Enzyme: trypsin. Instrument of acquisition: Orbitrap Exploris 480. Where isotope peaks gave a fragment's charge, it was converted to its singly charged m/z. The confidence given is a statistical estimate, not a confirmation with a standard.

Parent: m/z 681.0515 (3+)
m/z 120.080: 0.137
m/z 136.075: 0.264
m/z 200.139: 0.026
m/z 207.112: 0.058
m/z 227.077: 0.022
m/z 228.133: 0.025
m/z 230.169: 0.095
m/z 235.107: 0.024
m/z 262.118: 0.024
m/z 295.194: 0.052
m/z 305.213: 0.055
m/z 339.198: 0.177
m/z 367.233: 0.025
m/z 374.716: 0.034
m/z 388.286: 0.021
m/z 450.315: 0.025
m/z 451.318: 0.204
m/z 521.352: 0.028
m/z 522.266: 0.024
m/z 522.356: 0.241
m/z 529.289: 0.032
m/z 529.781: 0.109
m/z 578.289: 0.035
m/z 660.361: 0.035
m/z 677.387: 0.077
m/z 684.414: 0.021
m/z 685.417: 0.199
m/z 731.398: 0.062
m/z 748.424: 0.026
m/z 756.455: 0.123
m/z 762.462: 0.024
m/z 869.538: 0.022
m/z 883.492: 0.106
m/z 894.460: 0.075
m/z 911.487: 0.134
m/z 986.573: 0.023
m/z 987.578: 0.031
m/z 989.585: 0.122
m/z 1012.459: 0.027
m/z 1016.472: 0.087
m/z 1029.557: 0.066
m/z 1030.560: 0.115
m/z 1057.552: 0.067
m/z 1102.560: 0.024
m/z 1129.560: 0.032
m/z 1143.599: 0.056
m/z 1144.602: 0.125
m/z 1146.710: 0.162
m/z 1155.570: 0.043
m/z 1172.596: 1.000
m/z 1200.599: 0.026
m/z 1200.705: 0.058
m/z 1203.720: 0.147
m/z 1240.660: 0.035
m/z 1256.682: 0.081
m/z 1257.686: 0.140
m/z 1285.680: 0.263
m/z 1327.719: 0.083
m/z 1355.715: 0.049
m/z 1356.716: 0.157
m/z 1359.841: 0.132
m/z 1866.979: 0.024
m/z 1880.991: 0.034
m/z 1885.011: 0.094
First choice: [TMTpro]-RTDAYFNLAYAK[TMTpro]
Confidence: 0.99
Other possibilities: none found
Mods: a TMTpro tag on the N-terminus and a TMTpro tag on K12; Molecular formula: C82[13C]14H147N19[15N]4O25; Precursor mass error: +1.8 ppm; Matched intensity: 67%; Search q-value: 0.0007
Matched peaks: 120.080 -> imm(F); 136.075 -> imm(Y); 200.139 -> int. NL-CO; 207.112 -> int. AY-CO; 228.133 -> int. NL; 235.107 -> int. AY; 262.118 -> int. FN; 305.213 -> cleaved tag; 339.198 -> b3^2; 374.716 -> b4^2; 451.318 -> y1; 522.356 -> y2; 529.781 -> b6^2; 578.289 -> b7-NH3^2; 660.361 -> b3-NH3; 677.387 -> b3; 685.417 -> y3; 731.398 -> b4-NH3; 748.424 -> b4; 756.455 -> y4; 869.538 -> y5; 883.492 -> a5; 894.460 -> b5-NH3; 911.487 -> b5; 1144.602 -> a7; 1155.570 -> b7-NH3; 1172.596 -> b7; 1257.686 -> a8; 1285.680 -> b8; 1356.716 -> b9